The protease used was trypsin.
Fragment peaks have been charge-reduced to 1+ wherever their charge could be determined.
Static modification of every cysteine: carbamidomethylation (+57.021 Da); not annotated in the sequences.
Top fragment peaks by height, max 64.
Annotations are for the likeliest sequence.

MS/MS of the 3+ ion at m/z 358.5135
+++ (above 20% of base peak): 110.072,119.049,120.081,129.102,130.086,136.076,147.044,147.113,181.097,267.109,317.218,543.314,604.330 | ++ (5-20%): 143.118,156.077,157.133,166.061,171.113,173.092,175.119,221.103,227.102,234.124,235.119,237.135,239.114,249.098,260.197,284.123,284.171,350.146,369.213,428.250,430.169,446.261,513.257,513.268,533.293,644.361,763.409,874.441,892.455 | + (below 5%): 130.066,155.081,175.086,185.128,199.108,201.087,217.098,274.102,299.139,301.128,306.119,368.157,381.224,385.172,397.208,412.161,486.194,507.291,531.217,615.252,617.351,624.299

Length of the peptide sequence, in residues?
9 residues in total.

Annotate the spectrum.
- imm H, 110.07
- y1-H2O, 129.10
- y1-NH3, 130.09
- imm Y, 136.08
- internal GL-CO, 143.12
- y1, 147.11
- internal GL, 171.11
- internal TP-H2O, 181.10
- internal TP, 199.11
- internal HT-H2O, 221.10
- internal PE, 227.10
- internal HT, 239.11
- internal EH-H2O, 249.10
- y2, 260.20
- internal EH, 267.11
- internal PEG, 284.12
- y3, 317.22
- internal EHT-H2O, 350.15
- internal EHT, 368.16
- internal TPEG, 385.17
- internal PEGL, 397.21
- b3-H2O, 412.16
- y4-H2O, 428.25
- b3, 430.17
- y4, 446.26
- b4, 531.22
- y5, 543.31
- y6, 644.36
- y7-H2O, 763.41
- y8-H2O, 892.46

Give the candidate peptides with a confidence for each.
YEHTPEGLK (confidence 99%)

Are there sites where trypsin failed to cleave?
Count: 0.